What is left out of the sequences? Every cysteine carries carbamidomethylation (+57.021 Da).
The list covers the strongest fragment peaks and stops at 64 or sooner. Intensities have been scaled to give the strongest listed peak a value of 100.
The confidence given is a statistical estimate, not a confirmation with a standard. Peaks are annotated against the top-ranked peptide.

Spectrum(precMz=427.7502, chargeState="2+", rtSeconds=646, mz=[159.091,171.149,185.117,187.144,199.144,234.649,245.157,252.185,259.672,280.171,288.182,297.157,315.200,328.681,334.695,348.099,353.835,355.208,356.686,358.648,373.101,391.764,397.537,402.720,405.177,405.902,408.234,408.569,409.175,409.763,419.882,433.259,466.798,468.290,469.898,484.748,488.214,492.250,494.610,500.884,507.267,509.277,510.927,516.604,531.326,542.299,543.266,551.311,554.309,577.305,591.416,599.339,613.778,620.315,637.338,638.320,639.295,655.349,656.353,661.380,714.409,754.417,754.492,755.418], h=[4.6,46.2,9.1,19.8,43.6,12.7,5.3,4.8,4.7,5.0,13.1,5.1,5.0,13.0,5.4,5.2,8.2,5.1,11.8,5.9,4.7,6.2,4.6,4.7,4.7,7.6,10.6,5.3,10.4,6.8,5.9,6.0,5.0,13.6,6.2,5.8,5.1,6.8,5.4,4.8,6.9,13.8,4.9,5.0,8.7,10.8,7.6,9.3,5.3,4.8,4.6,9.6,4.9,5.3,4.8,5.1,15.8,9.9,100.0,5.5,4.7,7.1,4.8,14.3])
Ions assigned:
252.185  y2 +TK[+4.0251]
656.353  y5 +FEQ
328.681  y5++
755.418  y6 +V
199.144  b2 +VV
171.149  a2
405.177  internal FEQ
Best candidate: VVFEQTK[+4.0251] - high
Monoisotopic mass: 853.4847 Da | Precursor error: +1.3 ppm | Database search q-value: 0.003 | Measured neutral mass: 853.486 Da

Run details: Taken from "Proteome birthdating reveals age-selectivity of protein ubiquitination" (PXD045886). Sample organism: Homo sapiens. The sample: treatment: vehicle (DMSO). Protease: trypsin. Precursors were fragmented using HCD; instrument: Orbitrap Fusion Lumos.